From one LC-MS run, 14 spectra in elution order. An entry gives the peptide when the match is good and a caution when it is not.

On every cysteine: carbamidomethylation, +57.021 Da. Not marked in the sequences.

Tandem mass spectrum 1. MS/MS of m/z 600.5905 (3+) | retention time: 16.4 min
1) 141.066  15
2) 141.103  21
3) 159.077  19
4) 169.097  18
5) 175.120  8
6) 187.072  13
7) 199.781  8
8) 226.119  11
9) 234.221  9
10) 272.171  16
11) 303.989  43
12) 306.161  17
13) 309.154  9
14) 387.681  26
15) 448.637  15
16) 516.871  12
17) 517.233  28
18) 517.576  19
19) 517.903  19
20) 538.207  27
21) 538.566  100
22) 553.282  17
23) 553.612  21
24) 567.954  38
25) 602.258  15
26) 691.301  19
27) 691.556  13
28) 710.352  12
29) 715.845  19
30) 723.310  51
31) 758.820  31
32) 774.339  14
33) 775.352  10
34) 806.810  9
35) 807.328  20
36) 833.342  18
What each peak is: 175.12 (y_1 +R) | 306.16 (y_2 +M) | 833.34 (y_7) | 602.26 (y_11^2) | 723.31 (y_14^2 +GGQ) | 758.82 (y_15^2 +A) | 187.07 (b_2 +AD) | 159.08 (a_2) | 226.12 (int. PAG)
Ranking:
1. ADPAGGQGGQQGGHM(+15.99)EMR, 0.80
2. ADPAGGQGGQQGGHMEM(+15.99)R, 0.10

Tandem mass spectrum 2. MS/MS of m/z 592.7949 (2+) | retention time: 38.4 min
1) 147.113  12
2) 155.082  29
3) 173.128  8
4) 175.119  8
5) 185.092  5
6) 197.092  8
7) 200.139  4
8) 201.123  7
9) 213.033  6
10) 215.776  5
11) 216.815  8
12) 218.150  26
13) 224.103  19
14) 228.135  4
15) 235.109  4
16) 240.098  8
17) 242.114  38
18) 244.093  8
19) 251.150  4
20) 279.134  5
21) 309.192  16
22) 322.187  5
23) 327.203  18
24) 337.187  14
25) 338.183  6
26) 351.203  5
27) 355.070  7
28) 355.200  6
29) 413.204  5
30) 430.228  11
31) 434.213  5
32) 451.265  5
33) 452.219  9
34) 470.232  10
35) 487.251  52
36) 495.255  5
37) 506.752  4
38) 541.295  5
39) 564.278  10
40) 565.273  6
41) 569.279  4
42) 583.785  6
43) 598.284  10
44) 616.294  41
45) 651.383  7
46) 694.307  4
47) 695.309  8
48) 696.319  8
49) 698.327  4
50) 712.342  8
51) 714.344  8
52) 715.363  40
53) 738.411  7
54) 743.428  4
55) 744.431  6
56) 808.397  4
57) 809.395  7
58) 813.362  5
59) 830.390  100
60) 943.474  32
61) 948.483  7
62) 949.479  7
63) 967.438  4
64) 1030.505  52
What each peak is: 147.11 (y_1 +K) | 218.15 (y_2 +A) | 430.23 (y_4 +PD) | 487.25 (y_5 +G) | 616.29 (y_6 +E) | 715.36 (y_7 +V) | 830.39 (y_8 +D) | 943.47 (y_9 +L) | 1030.51 (y_10 +S) | 564.28 (y_11^2 +P) | 155.08 (b_2 +GP) | 242.11 (b_3 +S) | 355.20 (b_4 +L) | 967.44 (b_10) | 200.14 (y_2-H2O) | 201.12 (y_2-NH3) | 413.20 (y_4-NH3) | 598.28 (y_6-H2O) | 813.36 (y_8-NH3) | 506.75 (y_10-H2O^2) | 224.10 (b_3-H2O) | 337.19 (b_4-H2O) | 452.22 (b_5-H2O) | 327.20 (a_4) | 583.79 (prec-H2O^2) | 185.09 (int. PS)
Ranking:
1. GPSLDVEGPDAK, 0.99
Error: +2.7 ppm

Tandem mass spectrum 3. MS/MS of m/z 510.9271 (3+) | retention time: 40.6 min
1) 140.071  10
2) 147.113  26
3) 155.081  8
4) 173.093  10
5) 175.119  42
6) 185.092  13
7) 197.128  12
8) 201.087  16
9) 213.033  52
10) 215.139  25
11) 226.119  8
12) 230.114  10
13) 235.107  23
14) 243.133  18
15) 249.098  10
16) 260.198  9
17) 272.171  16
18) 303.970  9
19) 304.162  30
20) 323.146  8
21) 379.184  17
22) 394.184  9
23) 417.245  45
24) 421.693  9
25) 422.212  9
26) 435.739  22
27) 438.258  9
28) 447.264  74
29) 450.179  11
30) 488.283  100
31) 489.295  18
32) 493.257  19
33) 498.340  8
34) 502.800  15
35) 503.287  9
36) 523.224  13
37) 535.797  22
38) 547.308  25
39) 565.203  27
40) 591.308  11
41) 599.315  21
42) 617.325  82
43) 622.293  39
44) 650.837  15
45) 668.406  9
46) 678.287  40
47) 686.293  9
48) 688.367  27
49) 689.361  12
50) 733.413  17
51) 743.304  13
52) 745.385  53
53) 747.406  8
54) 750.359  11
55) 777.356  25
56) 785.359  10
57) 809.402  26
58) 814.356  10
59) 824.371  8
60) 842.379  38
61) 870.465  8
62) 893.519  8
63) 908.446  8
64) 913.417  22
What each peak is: 147.11 (y_1 +K) | 260.20 (y_2 +L) | 733.41 (y_7) | 870.47 (y_8 +H) | 435.74 (y_8^2) | 535.80 (y_10^2 +SL) | 650.84 (y_12^2 +TE) | 591.31 (y_11-H2O^2)
Ranking:
1. ETTESLHGDISTLK, 0.90
Error: +1.4 ppm
Likely co-fragmented peptide: VGGHAAEYGAEALER (3+, m/z 510.58): 175.12 (y_1) | 304.16 (y_2) | 417.25 (y_3) | 488.28 (y_4) | 617.33 (y_5) | 622.29 (b_7) | 688.37 (y_6) | 745.39 (y_7) | 785.36 (b_8) | 842.38 (b_9) | 908.45 (y_8) | 913.42 (b_10)

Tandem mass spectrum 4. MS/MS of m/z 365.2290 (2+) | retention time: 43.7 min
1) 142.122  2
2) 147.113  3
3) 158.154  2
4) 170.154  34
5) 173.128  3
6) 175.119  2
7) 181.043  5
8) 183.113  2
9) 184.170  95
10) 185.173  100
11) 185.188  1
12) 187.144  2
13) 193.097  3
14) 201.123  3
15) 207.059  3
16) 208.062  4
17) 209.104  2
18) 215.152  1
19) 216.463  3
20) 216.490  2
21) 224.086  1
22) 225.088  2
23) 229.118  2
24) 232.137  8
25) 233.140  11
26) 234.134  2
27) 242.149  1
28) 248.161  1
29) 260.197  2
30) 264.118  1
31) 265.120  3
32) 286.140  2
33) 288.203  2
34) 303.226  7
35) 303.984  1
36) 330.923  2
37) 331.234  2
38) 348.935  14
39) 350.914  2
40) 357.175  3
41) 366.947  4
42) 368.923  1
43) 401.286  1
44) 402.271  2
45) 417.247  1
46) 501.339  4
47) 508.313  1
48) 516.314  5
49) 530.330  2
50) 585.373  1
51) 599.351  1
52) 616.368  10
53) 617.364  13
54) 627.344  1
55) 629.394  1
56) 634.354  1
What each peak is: 147.11 (y_1 +K) | 260.20 (y_2 +L) | 331.23 (y_3 +A) | 402.27 (y_4 +A) | 501.34 (y_5 +V) | 616.37 (y_6 +D) | 229.12 (b_2 +ID) | 201.12 (a_2)
Ranking:
1. IDVAALK, 0.90
Error: +0.3 ppm

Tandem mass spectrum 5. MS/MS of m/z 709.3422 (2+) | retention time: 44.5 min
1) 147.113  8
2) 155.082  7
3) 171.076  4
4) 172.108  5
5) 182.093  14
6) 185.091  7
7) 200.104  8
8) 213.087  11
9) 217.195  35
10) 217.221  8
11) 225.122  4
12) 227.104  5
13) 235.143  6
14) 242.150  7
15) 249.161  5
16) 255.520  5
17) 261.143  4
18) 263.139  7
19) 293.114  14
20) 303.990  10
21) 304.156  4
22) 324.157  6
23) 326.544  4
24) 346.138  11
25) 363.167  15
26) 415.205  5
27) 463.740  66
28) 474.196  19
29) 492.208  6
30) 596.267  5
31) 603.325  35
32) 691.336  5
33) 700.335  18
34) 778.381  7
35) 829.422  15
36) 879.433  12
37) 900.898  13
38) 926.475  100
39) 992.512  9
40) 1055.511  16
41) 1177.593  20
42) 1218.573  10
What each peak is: 603.33 (y_5) | 829.42 (y_7 +PE) | 415.21 (y_7^2) | 926.48 (y_8 +P) | 463.74 (y_8^2) | 1055.51 (y_9 +E) | 1218.57 (y_10 +Y) | 200.10 (b_2 +QA) | 363.17 (b_3 +Y) | 492.21 (b_4 +E) | 182.09 (b_2-H2O) | 346.14 (b_3-NH3) | 474.20 (b_4-H2O) | 172.11 (a_2) | 700.34 (prec-H2O^2) | 227.10 (int. EP) | 293.11 (int. YE) | 324.16 (int. EPP)
Ranking:
1. QAYEPPEPPAYR, 0.90
Error: +1.7 ppm

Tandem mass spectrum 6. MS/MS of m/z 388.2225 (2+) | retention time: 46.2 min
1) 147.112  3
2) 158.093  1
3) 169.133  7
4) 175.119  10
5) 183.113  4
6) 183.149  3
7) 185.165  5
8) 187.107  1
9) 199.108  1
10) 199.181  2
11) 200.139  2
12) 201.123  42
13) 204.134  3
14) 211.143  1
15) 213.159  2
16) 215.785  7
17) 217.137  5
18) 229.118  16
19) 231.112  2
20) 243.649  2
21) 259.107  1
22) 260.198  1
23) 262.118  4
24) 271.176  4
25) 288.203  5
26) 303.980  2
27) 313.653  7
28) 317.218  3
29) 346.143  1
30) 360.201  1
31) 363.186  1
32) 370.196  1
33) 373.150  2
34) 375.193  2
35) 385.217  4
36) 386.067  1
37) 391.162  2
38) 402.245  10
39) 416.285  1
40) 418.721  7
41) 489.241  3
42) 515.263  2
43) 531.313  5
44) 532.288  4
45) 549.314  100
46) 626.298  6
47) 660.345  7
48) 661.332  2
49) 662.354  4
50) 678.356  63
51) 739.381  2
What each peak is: 147.11 (y_1 +K) | 204.13 (y_2 +G) | 317.22 (y_3 +I) | 416.29 (y_4 +V) | 531.31 (y_5 +D) | 662.35 (y_6 +M) | 187.11 (y_2-NH3) | 217.14 (a_2)
Ranking:
1. LMDVIGK, 0.90
Error: -0.7 ppm
Likely co-fragmented peptide: VLIPIHEANR (3+, m/z 387.90): 175.12 (y_1) | 213.16 (b_2) | 360.20 (y_3) | 489.24 (y_4) | 626.30 (y_5) | 739.38 (y_6)

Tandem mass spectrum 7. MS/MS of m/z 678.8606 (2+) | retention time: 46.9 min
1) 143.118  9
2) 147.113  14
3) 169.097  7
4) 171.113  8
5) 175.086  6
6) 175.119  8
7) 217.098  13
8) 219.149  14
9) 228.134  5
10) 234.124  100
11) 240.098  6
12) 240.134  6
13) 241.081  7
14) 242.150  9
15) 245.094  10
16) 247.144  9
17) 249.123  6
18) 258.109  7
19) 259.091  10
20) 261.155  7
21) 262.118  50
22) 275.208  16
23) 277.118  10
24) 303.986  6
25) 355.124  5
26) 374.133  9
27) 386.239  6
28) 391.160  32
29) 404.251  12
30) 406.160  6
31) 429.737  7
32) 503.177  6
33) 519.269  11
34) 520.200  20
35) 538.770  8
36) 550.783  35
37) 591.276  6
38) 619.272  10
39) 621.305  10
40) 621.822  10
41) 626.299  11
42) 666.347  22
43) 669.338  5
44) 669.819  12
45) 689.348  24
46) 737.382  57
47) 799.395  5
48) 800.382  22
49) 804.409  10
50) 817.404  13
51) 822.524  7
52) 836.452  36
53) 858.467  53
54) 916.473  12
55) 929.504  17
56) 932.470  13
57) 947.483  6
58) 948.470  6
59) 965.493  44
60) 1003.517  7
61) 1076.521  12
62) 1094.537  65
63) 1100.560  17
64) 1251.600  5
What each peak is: 175.12 (y_1 +R) | 858.47 (y_8) | 429.74 (y_8^2) | 929.50 (y_9 +A) | 171.11 (b_2 +GL) | 143.12 (a_2)
Ranking:
1. GLEQAPEGTISVR, 0.90
Error: +1.6 ppm
Likely co-fragmented peptide: NFEEVAFDEKK (2+, m/z 678.33): 147.11 (y_1) | 262.12 (b_2) | 275.21 (y_2) | 391.16 (b_3) | 404.25 (y_3) | 520.20 (b_4) | 619.27 (b_5) | 666.35 (y_5) | 737.38 (y_6) | 836.45 (y_7) | 965.49 (y_8) | 1094.54 (y_9)

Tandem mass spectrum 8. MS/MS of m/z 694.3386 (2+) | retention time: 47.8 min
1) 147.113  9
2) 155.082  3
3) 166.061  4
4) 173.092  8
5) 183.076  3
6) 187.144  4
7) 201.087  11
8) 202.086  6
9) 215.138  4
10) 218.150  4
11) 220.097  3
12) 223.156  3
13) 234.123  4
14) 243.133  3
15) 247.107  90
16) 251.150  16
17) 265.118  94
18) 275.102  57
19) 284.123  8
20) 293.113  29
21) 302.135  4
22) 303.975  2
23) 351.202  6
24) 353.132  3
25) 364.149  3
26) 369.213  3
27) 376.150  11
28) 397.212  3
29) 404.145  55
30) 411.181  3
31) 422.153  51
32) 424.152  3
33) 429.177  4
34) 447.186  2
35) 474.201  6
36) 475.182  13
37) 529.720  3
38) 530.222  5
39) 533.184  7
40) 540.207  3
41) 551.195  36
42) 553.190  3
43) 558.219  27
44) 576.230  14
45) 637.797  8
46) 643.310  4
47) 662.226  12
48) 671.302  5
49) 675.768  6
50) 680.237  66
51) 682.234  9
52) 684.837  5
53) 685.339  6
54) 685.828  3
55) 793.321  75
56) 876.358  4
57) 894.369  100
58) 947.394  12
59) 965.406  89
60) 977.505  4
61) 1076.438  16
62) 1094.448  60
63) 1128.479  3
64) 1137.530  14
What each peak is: 147.11 (y_1 +K) | 977.51 (y_9) | 1137.53 (y_10 +C) | 637.80 (y_11^2 +H) | 251.15 (b_2 +LH) | 411.18 (b_3 +C) | 1128.48 (b_10) | 223.16 (a_2) | 685.34 (prec-H2O^2) | 685.83 (prec-NH3^2)
Ranking:
1. LHCSMLAEDAIK, 0.90
Error: -0.7 ppm

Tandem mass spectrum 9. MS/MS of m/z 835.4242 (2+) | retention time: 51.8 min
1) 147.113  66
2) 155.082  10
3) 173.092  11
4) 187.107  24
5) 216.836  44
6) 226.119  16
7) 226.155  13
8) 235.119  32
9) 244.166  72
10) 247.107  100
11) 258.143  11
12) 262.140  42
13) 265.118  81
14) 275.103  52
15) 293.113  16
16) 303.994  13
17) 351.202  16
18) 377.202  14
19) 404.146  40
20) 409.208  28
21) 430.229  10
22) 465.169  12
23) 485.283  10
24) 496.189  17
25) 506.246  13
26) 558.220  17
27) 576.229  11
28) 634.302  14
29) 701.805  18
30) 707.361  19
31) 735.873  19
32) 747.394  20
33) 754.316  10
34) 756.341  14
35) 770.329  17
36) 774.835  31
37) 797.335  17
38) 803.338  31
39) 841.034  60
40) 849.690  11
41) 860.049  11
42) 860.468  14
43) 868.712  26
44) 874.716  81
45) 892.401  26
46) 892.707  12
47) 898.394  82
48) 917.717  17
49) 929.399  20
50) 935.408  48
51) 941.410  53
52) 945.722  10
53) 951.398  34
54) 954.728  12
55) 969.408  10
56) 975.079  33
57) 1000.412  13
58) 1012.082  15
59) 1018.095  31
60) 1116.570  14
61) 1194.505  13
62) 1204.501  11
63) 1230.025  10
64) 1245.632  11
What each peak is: 147.11 (y_1 +K) | 377.20 (y_3 +TE) | 506.25 (y_4 +E) | 634.30 (y_5 +Q) | 747.39 (y_6 +L) | 860.47 (y_7 +L) | 1116.57 (y_9 +QQ) | 1245.63 (y_10 +E) | 707.36 (y_12^2 +PA) | 735.87 (y_13^2 +G) | 258.14 (y_2-H2O)
Ranking:
1. AGAGPAEQQLLQETEK, 0.90
Error: +1.2 ppm

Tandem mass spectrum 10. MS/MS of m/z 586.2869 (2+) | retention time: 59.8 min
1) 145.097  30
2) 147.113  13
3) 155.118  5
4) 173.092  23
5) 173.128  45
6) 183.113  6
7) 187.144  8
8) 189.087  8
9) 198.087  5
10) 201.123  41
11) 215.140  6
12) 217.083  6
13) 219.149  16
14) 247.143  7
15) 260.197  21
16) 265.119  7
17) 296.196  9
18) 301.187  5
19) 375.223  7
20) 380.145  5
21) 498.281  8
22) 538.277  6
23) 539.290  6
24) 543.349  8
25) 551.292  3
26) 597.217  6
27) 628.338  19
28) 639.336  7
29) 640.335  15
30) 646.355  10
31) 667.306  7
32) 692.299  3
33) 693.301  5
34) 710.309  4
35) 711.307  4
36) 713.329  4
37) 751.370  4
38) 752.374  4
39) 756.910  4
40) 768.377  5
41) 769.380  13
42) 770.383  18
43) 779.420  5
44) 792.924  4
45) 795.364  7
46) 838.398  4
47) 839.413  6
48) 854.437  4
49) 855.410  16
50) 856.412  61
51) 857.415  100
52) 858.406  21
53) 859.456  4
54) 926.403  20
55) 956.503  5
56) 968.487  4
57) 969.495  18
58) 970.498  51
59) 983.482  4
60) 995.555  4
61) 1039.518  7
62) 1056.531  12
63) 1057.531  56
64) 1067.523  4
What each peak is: 147.11 (y_1 +K) | 854.44 (y_7) | 983.48 (y_8 +E) | 189.09 (b_2 +ST) | 1067.52 (y_9-NH3)
Ranking:
1. STETLQSFMK, 0.90
Error: +0.1 ppm
Likely co-fragmented peptide: LSISETYDLK (2+, m/z 584.81): 201.12 (b_2) | 260.20 (y_2) | 375.22 (y_3) | 639.34 (y_5) | 768.38 (y_6) | 855.41 (y_7) | 968.49 (y_8)

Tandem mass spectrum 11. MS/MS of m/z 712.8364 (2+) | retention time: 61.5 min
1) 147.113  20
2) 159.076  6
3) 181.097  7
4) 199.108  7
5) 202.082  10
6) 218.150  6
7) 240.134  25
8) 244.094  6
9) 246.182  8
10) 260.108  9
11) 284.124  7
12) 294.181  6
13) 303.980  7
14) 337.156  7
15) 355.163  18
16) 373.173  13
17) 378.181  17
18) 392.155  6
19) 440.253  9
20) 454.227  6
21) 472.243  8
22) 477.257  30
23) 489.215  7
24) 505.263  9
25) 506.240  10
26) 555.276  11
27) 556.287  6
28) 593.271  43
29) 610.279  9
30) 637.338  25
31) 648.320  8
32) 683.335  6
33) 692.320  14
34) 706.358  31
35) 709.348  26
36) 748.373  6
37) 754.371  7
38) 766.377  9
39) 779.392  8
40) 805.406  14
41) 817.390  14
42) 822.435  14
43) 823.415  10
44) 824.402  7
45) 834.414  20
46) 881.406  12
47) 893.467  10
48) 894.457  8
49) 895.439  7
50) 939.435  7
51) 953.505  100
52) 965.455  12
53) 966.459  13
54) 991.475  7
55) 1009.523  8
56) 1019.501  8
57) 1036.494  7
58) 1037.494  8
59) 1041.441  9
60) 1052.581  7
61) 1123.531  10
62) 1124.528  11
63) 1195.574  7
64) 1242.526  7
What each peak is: 147.11 (y_1 +K) | 692.32 (y_5) | 805.41 (y_6 +L) | 1019.50 (y_8 +DV) | 202.08 (b_2 +NS)
Ranking:
1. NSGFDVLYHNMK, 0.90
Error: +2.0 ppm
Likely co-fragmented peptide: QAHLCVLASNCDEPMYVK (3+, m/z 712.33): 246.18 (y_2) | 610.28 (b_5) | 637.34 (y_5) | 709.35 (b_6) | 822.44 (b_7) | 881.41 (y_7) | 893.47 (b_8) | 1041.44 (y_8)

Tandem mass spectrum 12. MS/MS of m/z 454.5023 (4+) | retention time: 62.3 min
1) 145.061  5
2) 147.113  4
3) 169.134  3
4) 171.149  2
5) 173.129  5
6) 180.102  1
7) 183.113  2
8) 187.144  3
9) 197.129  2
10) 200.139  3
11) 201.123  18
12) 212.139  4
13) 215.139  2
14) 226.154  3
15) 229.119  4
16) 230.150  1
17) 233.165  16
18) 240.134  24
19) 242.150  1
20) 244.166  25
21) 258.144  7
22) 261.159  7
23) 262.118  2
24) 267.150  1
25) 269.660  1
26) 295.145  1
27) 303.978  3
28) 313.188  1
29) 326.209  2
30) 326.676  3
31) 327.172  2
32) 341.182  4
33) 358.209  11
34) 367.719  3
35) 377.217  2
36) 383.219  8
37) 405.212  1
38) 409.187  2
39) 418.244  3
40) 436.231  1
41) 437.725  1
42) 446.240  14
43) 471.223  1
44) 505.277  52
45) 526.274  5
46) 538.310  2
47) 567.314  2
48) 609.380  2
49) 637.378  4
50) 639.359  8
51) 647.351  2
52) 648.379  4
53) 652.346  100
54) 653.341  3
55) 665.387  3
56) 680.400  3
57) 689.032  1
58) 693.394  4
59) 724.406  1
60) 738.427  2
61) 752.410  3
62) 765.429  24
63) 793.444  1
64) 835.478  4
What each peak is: 147.11 (y_1 +K) | 526.27 (y_6) | 639.36 (y_7 +I) | 738.43 (y_8 +V) | 835.48 (y_9 +P) | 418.24 (y_9^2) | 229.12 (b_2 +DL) | 258.14 (y_3-NH3) | 201.12 (a_2)
Ranking:
1. DLDPARVNVPVIGGHAGK, 0.90
Error: +0.1 ppm
Likely co-fragmented peptide: GSLFFNPK (2+, m/z 455.24): 145.06 (b_2) | 244.17 (y_2) | 358.21 (y_3) | 405.21 (b_4) | 505.28 (y_4) | 652.35 (y_5) | 765.43 (y_6)

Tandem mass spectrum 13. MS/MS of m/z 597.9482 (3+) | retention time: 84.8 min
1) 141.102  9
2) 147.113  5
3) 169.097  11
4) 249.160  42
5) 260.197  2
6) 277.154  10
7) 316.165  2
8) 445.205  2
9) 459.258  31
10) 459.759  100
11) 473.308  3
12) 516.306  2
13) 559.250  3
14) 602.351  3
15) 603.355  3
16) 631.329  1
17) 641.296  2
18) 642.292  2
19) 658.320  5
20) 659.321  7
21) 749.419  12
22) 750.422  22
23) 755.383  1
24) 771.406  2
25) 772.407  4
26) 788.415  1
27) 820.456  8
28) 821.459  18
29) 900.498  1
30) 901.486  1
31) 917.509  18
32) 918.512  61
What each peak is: 147.11 (y_1 +K) | 788.42 (y_7)
Ranking:
1. EEM(+15.99)GEEAIVELVENGK, 0.60
Likely co-fragmented peptide: YLPAFENVLK (2+, m/z 597.33): 260.20 (y_2) | 277.15 (b_2) | 473.31 (y_4) | 602.35 (y_5) | 749.42 (y_6) | 820.46 (y_7) | 917.51 (y_8)

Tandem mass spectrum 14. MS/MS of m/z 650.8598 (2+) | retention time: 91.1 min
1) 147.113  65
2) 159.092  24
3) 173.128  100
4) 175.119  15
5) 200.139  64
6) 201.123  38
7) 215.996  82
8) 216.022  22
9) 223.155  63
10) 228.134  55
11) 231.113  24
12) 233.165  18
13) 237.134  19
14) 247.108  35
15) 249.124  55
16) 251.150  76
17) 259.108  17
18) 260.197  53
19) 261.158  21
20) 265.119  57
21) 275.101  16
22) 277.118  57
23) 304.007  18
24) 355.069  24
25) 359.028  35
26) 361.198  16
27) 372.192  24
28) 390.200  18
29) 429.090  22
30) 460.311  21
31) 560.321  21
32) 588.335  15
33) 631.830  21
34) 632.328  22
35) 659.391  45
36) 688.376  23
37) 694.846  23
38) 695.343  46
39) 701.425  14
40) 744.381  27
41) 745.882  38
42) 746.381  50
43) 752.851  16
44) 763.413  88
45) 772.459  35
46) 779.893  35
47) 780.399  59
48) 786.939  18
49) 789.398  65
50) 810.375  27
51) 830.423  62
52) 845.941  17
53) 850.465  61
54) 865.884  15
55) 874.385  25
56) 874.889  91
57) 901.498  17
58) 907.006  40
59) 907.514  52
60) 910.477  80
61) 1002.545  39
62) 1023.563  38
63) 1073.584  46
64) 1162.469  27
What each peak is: 147.11 (y_1 +K) | 588.34 (y_6) | 701.43 (y_7 +L) | 772.46 (y_8 +A) | 901.50 (y_9 +E) | 1002.55 (y_10 +T) | 1073.58 (y_11 +A) | 228.13 (b_2 +NL) | 201.12 (y_2-NH3) | 200.14 (a_2)
Ranking:
1. NLATEALGALEAK, 0.99
Error: +1.2 ppm

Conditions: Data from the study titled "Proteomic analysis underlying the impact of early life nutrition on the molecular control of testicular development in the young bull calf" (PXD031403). Species sampled: Bos taurus. Sample conditions: material: testes parenchyma. Cleavage enzyme: trypsin. The peptide ions were fragmented by HCD; the mass spectrometer was Q Exactive.